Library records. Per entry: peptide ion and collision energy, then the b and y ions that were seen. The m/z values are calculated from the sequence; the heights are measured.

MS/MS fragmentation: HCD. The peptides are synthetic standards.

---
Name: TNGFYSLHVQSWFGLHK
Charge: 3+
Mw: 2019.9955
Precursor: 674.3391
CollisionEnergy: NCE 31
productMz: [1438.759, 1351.727, 1238.643, 1101.584, 1019.495, 1002.516, 960.481, 903.460, 874.949, 874.457, 801.415, 787.425, 719.883, 676.367, 619.825, 601.346, 551.296, 454.277, 420.188, 397.256, 284.172, 273.119, 216.098, 147.113]
I: [3, 2, 21, 37, 3, 34, 9, 75, 18, 29, 100, 13, 45, 17, 50, 20, 2, 19, 3, 4, 37, 28, 56, 9]
ion: ["y12", "y11", "y10", "y9", "b9", "y8", "y16^2", "y15^2", "y14^2", "y7", "y13^2", "y6", "y12^2", "y11^2", "y10^2", "y5", "y9^2", "y4", "b4", "y3", "y2", "b3", "b2", "y1"]

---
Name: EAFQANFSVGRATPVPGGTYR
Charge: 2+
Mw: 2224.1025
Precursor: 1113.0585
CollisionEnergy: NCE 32
productMz: [1575.791, 1379.670, 1278.623, 1231.654, 1207.585, 1048.537, 1018.532, 1013.019, 947.495, 875.455, 846.447, 839.937, 808.362, 782.915, 709.381, 661.294, 650.326, 547.251, 476.214, 348.155, 338.182, 201.087, 175.119]
I: [48, 18, 6, 5, 13, 100, 24, 7, 21, 7, 40, 8, 9, 12, 9, 5, 63, 8, 11, 8, 9, 8, 42]
ion: ["b15", "b13", "b12", "y12", "b11", "y20^2", "y10", "y19^2", "y9", "y17^2", "y8", "y16^2", "b7", "y15^2", "y14^2", "b6", "y6", "b5", "b4", "b3", "y2", "b2", "y1"]

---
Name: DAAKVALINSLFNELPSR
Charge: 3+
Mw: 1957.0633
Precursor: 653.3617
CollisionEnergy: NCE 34
productMz: [1176.601, 1096.636, 1062.558, 983.552, 975.526, 896.520, 862.442, 782.477, 743.899, 715.373, 669.393, 601.330, 556.309, 492.280, 485.272, 472.288, 448.764, 431.725, 391.742, 386.203, 359.204, 335.200, 262.151, 258.108, 187.071, 180.106, 175.119]
I: [7, 4, 10, 13, 11, 7, 100, 32, 2, 71, 47, 26, 16, 15, 10, 43, 7, 1, 3, 4, 62, 1, 3, 4, 10, 2, 10]
ion: ["y10", "b11", "y9", "b10", "y8", "b9", "y7", "b8", "b14^2", "y6", "b7", "y5", "b6", "b10^2", "b5", "y4", "b9^2", "y7^2", "b8^2", "b4", "y3", "b7^2", "y2", "b3", "b2", "y3^2", "y1"]

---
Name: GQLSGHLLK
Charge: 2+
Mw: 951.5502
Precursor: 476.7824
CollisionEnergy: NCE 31
productMz: [806.452, 767.477, 693.368, 654.393, 580.284, 567.361, 510.340, 386.203, 384.242, 373.281, 327.700, 299.171, 260.197, 186.087, 147.113]
I: [5, 100, 6, 84, 3, 22, 6, 2, 10, 8, 3, 7, 9, 99, 17]
ion: ["b8", "y7", "b7", "y6", "b6", "y5", "y4", "b4", "y7^2", "y3", "y6^2", "b3", "y2", "b2", "y1"]

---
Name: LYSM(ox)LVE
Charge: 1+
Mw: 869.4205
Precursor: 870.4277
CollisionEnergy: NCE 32
productMz: [723.375, 624.306, 511.222, 364.187, 277.155, 247.129]
I: [9, 45, 100, 57, 34, 13]
ion: ["b6", "b5", "b4", "b3", "b2", "y2"]

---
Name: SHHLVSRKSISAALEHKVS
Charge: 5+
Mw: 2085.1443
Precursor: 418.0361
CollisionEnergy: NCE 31
productMz: [941.505, 854.473, 808.947, 783.436, 744.426, 713.412, 712.399, 687.884, 652.365, 635.362, 628.018, 621.358, 616.847, 599.315, 575.672, 574.310, 573.331, 537.977, 516.789, 504.955, 475.241, 473.272, 471.256, 470.272, 458.925, 435.246, 427.740, 423.910, 411.567, 409.225, 392.222, 382.556, 362.157, 356.703, 344.861, 333.213, 315.851, 300.161, 287.658, 273.152, 238.124, 235.640, 225.098, 205.118, 181.582, 106.050]
I: [2, 2, 1, 6, 2, 4, 7, 14, 13, 2, 1, 2, 6, 19, 1, 3, 7, 7, 8, 11, 24, 7, 22, 47, 9, 13, 9, 1, 5, 3, 17, 4, 60, 13, 2, 26, 2, 5, 6, 1, 3, 19, 100, 6, 6, 36]
ion: ["y9", "y8", "b15^2", "y7", "b14^2", "y13^2", "y6", "b13^2", "b12^2", "y12^2", "b17^3", "y17^3", "b11^2", "y5", "y16^3", "b5", "b10^2", "y15^3", "b9^2", "y14^3", "b4", "b8^2", "y9^2", "y4", "b13^3", "b12^3", "y8^2", "y12^3", "b11^3", "b7^2", "y7^2", "b10^3", "b3", "y6^2", "b9^3", "y3", "b8^3", "y5^2", "b5^2", "b7^3", "b4^2", "y4^2", "b2", "y2", "b3^2", "y1"]

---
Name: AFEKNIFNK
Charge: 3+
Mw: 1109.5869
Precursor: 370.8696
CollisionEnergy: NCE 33
productMz: [892.489, 763.446, 635.351, 590.293, 521.308, 446.748, 408.224, 382.227, 261.156, 219.113, 204.616, 147.113, 131.081]
I: [5, 15, 38, 14, 22, 3, 83, 9, 81, 13, 3, 100, 3]
ion: ["y7", "y6", "y5", "b5", "y4", "y7^2", "y3", "y6^2", "y2", "b2", "y3^2", "y1", "y2^2"]

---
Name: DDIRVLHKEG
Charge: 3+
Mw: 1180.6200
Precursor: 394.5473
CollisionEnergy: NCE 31
productMz: [849.458, 712.399, 682.388, 599.315, 583.320, 553.801, 533.804, 500.246, 489.280, 476.290, 470.236, 425.233, 419.748, 344.145, 341.698, 333.177, 300.161, 292.164, 250.627, 235.622, 231.061, 205.082]
I: [2, 10, 6, 40, 10, 4, 52, 69, 11, 100, 99, 4, 40, 1, 4, 87, 2, 8, 24, 34, 29, 5]
ion: ["b7", "b6", "y6", "b5", "y5", "b9^2", "y9^2", "b4", "b8^2", "y8^2", "y4", "b7^2", "y7^2", "b3", "y6^2", "y3", "b5^2", "y5^2", "b4^2", "y4^2", "b2", "y2"]

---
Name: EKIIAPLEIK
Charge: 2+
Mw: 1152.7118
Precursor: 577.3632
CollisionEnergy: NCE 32
productMz: [896.582, 894.529, 783.497, 765.487, 670.413, 652.403, 599.376, 555.350, 512.842, 502.324, 484.313, 389.239, 371.229, 260.197, 258.145, 147.113]
I: [65, 4, 94, 3, 88, 4, 100, 4, 10, 4, 9, 10, 80, 26, 29, 14]
ion: ["y8", "b8", "y7", "b7", "y6", "b6", "y5", "b5", "y9^2", "y4", "b4", "y3", "b3", "y2", "b2", "y1"]

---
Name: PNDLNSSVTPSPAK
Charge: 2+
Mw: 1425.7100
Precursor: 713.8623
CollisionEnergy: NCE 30
productMz: [1329.664, 1280.612, 1215.622, 1112.522, 1100.595, 987.511, 928.437, 873.468, 827.389, 786.436, 728.321, 699.404, 641.289, 600.335, 554.257, 499.287, 440.214, 402.235, 327.130, 315.203, 218.150, 212.103, 147.113]
I: [27, 3, 44, 5, 28, 91, 9, 65, 6, 42, 3, 20, 8, 56, 19, 89, 34, 10, 100, 60, 5, 50, 14]
ion: ["y13", "b13", "y12", "b11", "y11", "y10", "b9", "y9", "b8", "y8", "b7", "y7", "b6", "y6", "b5", "y5", "b4", "y4", "b3", "y3", "y2", "b2", "y1"]